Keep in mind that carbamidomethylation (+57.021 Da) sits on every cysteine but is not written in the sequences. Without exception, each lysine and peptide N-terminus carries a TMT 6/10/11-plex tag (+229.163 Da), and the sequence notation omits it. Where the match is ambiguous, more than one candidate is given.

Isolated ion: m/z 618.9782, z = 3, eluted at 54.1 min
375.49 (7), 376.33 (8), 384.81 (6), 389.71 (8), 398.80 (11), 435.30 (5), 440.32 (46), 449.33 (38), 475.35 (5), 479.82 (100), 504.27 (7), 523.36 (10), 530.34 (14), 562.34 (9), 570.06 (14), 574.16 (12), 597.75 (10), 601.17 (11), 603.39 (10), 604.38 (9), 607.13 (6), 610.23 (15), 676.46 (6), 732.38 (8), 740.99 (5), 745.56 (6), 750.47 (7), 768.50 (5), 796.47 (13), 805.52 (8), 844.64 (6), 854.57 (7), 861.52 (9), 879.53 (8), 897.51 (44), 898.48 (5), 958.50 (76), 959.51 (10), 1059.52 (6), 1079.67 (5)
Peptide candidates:
  HGVSWTPEEVEEAR, confident
Mods: only the fixed ones; Theoretical neutral mass: 1853.9111 Da; Explained intensity: 68%; Backbone bonds with an ion: 9 of 13; Observed mass: 1853.913 Da; Order not shown by the fragments: H1-V3, S4-W5, A13-R14
Identified fragments:
| m/z | ion |
|---|---|
| 398.80 | b5^2+ |
| 449.33 | b6^2+ |
| 479.82 | y8^2+ |
| 504.27 | y4 |
| 523.36 | b3 |
| 530.34 | y9^2+ |
| 562.34 | b8^2+ |
| 603.39 | y5 |
| 676.46 | b10^2+ |
| 732.38 | y6 |
| 740.99 | b11^2+ |
| 768.50 | a5 |
| 796.47 | b5 |
| 805.52 | b12^2+ |
| 861.52 | y7 |
| 879.53 | b6-H2O |
| 897.51 | b6 |
| 898.48 | b6 13C |
| 958.50 | y8 |
| 959.51 | y8 13C |
| 1059.52 | y9 |

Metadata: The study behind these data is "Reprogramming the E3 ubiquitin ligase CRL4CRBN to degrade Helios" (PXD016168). The sample was prepared from Homo sapiens. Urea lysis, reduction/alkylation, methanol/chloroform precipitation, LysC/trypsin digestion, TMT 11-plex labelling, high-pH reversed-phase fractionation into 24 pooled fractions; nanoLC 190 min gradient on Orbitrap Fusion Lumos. Sample conditions: run type: fraction series; strain: Jurkat; material: cells; health: T-cell acute lymphoblastic leukemia cell line; time: 4 hours; tmt channels: vehicle (DMSO) x3, ALV1 1 µM, ALV2 1 µM; fraction: 8. Digestion was done with trypsin. Spectra were acquired by CID fragmentation; the instrument was Orbitrap Fusion Lumos. Fragments were measured at unit resolution, so match them within 0.5 m/z.